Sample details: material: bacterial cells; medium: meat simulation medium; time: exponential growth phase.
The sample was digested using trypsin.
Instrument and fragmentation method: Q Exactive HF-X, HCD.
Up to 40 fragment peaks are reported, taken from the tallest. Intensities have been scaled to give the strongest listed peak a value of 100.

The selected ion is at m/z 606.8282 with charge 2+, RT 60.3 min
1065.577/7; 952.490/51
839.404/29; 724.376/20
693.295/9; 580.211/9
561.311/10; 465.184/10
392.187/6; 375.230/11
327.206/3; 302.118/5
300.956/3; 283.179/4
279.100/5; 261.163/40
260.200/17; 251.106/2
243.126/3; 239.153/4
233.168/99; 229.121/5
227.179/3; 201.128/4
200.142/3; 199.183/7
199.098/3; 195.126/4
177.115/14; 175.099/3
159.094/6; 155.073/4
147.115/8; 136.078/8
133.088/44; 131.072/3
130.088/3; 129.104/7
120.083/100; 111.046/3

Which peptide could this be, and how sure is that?
FLIDYWDLK, probability 0.99

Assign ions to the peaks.
y1 147.115
y2 260.200
y3 375.230
y4 561.311
y5 724.376
y6 839.404
y7 952.490
y8 1065.577
b2 261.163
y1-H2O 129.104
y1-NH3 130.088
a2 233.168
internal LI-CO 199.183
internal LI 227.179
internal ID 229.121
internal DY-CO 251.106
internal DY 279.100
internal WD 302.118
internal IDY 392.187
internal DYW 465.184
internal DYWD 580.211
Imm-F 120.083
Imm-Y 136.078
Imm-W 159.094

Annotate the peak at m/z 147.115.
Ion: y1. m/z: 147.115. Corresponds to the last residue (K), charge 1+.

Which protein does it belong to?
Holliday junction resolvase RecU (recU, A0A7Z8G490, Carnobacterium divergens), residues 155 to 163.

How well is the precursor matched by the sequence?
By calculation the m/z is 606.8186, which means an error of +15.8 ppm.